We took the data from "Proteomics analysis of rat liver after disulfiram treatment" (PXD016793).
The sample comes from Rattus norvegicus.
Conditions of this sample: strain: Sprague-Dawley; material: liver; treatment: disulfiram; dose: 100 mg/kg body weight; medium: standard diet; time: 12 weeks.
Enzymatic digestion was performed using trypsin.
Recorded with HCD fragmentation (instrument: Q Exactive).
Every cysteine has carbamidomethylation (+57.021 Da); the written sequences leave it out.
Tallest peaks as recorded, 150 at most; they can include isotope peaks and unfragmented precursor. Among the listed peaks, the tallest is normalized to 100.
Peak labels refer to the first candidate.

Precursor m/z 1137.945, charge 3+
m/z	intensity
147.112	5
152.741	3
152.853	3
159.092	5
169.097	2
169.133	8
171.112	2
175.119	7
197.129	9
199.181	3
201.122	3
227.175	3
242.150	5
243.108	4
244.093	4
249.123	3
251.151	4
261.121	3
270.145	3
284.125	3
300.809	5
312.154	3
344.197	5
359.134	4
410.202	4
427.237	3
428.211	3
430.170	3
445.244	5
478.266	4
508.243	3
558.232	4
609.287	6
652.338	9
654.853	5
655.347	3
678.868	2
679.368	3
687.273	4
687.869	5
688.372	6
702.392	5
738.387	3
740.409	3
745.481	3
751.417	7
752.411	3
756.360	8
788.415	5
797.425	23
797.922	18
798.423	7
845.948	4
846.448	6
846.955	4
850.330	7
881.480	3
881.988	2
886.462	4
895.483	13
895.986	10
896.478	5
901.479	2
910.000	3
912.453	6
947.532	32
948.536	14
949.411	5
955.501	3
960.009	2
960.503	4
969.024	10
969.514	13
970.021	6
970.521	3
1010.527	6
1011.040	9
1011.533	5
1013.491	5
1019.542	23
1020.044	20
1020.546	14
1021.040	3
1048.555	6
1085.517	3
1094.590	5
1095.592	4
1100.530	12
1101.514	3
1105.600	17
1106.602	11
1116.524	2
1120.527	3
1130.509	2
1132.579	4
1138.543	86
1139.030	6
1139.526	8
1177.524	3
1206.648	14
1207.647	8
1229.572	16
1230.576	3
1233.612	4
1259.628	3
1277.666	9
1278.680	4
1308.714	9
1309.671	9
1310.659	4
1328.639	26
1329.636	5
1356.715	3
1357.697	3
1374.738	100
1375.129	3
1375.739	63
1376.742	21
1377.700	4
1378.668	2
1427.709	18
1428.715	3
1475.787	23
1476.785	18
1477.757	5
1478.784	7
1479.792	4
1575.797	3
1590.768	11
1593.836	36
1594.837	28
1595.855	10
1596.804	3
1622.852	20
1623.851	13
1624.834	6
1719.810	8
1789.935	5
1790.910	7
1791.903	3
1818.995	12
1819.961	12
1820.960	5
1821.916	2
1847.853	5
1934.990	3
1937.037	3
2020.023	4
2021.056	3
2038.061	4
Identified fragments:
| m/z | ion |
|---|---|
| 175.119 | y1 |
| 652.338 | y6 |
| 751.417 | y7 |
| 947.532 | y9 |
| 1105.600 | y11 |
| 1206.648 | y12 |
| 1277.666 | y13 |
| 1374.738 | y14 |
| 687.869 | y14²⁺ |
| 1475.787 | y15 |
| 738.387 | y15²⁺ |
| 1622.852 | y16 |
| 1818.995 | y18 |
| 910.000 | y18²⁺ |
| 745.481 | b6 |
| 1094.590 | b9 |
| 1308.714 | b11 |
| 654.853 | b11²⁺ |
| 1478.784 | b13 |
| 1593.836 | b14 |
| 797.425 | b14²⁺ |
| 845.948 | b15²⁺ |
| 1789.935 | b16 |
| 895.483 | b16²⁺ |
| 1937.037 | b17 |
| 969.024 | b17²⁺ |
| 2038.061 | b18 |
| 1019.542 | b18²⁺ |
| 1356.715 | y14-H2O |
| 1357.697 | y14-NH3 |
| 678.868 | y14-H2O²⁺ |
| 679.368 | y14-NH3²⁺ |
| 901.479 | y18-NH3²⁺ |
| 1575.797 | b14-H2O |
| 788.415 | b14-H2O²⁺ |
| 886.462 | b16-H2O²⁺ |
| 960.009 | b17-H2O²⁺ |
| 960.503 | b17-NH3²⁺ |
| 2021.056 | b18-NH3 |
| 1010.527 | b18-H2O²⁺ |
| 1011.040 | b18-NH3²⁺ |
| 169.097 | internal PA |
| 169.133 | internal PV-CO |
| 171.112 | internal GL |
| 197.129 | internal PV |
| 201.122 | internal LS |
| 249.123 | internal FT |
| 251.151 | internal IH |
| 270.145 | internal TPA |
| 312.154 | internal DPV |
| 344.197 | internal PVF |
| 428.211 | internal PATGT |
| 445.244 | internal PVFT |
| 688.372 | y14²⁺ iso1 |
| 797.922 | b14²⁺ iso1 |
| 798.423 | b14²⁺ iso2 |
| 846.448 | b15²⁺ iso1 |
| 846.955 | b15²⁺ iso2 |
| 895.986 | b16²⁺ iso1 |
| 948.536 | y9 iso1 |
| 1011.533 | b18-NH3²⁺ iso1 |
| 1020.044 | b18²⁺ iso1 |
| 1020.546 | b18²⁺ iso2 |
| 1021.040 | b18²⁺ iso3 |
| 1095.592 | b9 iso1 |
| 1106.602 | y11 iso1 |
| 1207.647 | y12 iso1 |
| 1278.680 | y13 iso1 |
| 1375.739 | y14 iso1 |
| 1376.742 | y14 iso2 |
| 1476.785 | y15 iso1 |
| 1479.792 | b13 iso1 |
| 1594.837 | b14 iso1 |
| 1623.851 | y16 iso1 |
Candidates, best first: {"KRPIHLSFDVDGLDPVFTPATGTPVVGGLSYR": "almost certain, 99%"}
Modified residues: none; Calculated mass: 3410.7987 Da; Explained intensity: 62%; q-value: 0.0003; Source protein: Arginase-1 (Arg1, P07824); Taxon: Rattus norvegicus; Neutral mass: 3410.813 Da; Residues whose order the peaks leave open: K1-L6, S7-D9, V10-D11, G12-L13, G22-T23, P24-V25, G27-Y31